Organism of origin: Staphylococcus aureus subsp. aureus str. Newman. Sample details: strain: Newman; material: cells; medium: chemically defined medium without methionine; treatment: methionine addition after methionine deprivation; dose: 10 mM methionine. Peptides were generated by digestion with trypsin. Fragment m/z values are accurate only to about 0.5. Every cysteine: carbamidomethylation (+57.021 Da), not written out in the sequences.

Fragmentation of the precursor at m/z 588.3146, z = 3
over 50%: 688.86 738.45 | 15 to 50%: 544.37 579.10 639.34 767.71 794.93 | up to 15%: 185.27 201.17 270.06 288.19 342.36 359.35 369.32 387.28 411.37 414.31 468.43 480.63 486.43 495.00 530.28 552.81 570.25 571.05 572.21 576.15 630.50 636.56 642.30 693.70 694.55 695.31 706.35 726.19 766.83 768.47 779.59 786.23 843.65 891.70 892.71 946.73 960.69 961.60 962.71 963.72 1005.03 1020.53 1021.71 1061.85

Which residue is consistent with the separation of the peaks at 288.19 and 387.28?
Between the peaks lies a gap of 99.09, matching valine (V), for which the residue mass is 99.07.

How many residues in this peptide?
It has 17 residues.

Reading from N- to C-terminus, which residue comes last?
That is lysine (K).

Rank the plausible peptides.
SSIVVVGTQWGDEGK(+8)GK(+8)
Posterior probability: 0.99
Also possible: none in contention

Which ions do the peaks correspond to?
* 706.35 = y7
* 892.71 = y8 +W
* 639.34 = y12(2+)
* 688.86 = y13(2+) +V
* 738.45 = y14(2+) +V
* 794.93 = y15(2+) +I
* 530.28 = y15(3+)
* 288.19 = b3 +SSI
* 387.28 = b4 +V
* 486.43 = b5 +V
* 630.50 = y12-H2O(2+)
* 369.32 = b4-H2O
* 468.43 = b5-H2O
* 767.71 = b15-H2O(2+)

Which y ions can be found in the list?
y7, y8, y12, y13, y14 and y15.

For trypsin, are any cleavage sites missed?
No.

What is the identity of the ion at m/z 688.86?
Assignment for m/z 688.86: y13(2+), i.e. the last 13 residues (VVGTQWGDEGKGK), charge 2+.